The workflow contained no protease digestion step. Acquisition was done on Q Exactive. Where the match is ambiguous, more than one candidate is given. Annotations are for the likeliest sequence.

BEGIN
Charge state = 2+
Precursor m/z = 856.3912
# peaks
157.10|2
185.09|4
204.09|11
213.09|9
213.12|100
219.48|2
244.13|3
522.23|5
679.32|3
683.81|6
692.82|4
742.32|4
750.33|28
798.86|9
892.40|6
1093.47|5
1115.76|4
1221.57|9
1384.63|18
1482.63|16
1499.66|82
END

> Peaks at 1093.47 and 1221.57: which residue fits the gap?
gap=128.10; residue=lysine (K); residue mass=128.09

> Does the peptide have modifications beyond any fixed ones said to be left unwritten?
No, there is none to report.

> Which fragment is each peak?
y2 +PP at 213.12, b4 at 522.23, b7 +SPW at 892.40, b9 +SN at 1093.47, b10 +K at 1221.57, b11 +Y at 1384.63, b11²⁺ at 692.82, b12 +D at 1499.66, b12²⁺ at 750.33, b13²⁺ +P at 798.86, b11-H2O²⁺ at 683.81, b12-NH3 at 1482.63, int. SP-CO at 157.10, int. SP at 185.09, int. DP at 213.09

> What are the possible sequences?
DSYRSPWSNKYDPP (confidence 99%)

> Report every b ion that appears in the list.
b4, b7, b9, b10, b11, b12 and b13.

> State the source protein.
F-actin-capping protein subunit beta (Capzb, P47757, Mus musculus), residues 69 to 82.

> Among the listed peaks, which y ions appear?
y2.

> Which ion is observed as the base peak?
Peak m/z 213.12 -> y2: the last 2 residues (PP), charge 1+.